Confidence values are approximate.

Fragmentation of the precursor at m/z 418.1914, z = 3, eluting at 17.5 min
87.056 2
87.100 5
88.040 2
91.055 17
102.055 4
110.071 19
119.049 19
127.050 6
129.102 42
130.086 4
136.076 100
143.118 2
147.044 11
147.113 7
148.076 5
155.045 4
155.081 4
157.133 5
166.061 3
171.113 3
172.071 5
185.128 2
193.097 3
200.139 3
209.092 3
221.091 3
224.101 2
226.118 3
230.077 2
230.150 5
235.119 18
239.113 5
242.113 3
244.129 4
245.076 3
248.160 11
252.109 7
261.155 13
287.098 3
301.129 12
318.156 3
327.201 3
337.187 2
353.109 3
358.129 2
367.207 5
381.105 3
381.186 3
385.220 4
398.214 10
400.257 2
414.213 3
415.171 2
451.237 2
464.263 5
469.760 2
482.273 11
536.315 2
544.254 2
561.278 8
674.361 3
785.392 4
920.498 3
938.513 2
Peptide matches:
- YGNDELYHNK | confident, 99%
Modifications: none
Precursor mass error: +0.3 ppm
Intensity explained: 52%
Backbone bonds with an ion: 6 of 9
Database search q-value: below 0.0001
Protein match: Alpha,alpha-phosphotrehalase (treC, A0A0B6ACR6)
Protein positions: 338-347
Species: Priestia megaterium
Precursor neutral mass: 1251.552 Da
Peak annotations:
Imm-N	87.056
Imm-D	88.040
Imm-E	102.055
Imm-H	110.071
y1-18	129.102
y1-17	130.086
Imm-Y	136.076
y1	147.113
a2	193.097
b2	221.091
y2-17	244.129
y2	261.155
int. GND	287.098
y3-17	381.186
y3	398.214
int. LYH	414.213
int. YHN	415.171
y4-17	544.254
y4	561.278
y5	674.361
y6-18	785.392

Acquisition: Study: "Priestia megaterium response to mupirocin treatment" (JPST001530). The sample was sourced from Priestia megaterium NBRC 15308 = ATCC 14581. Conditions of this sample: strain: NBRC 15308 (ATCC 14581). Protein cleavage by trypsin. Tandem mass spectra were obtained on Q Exactive.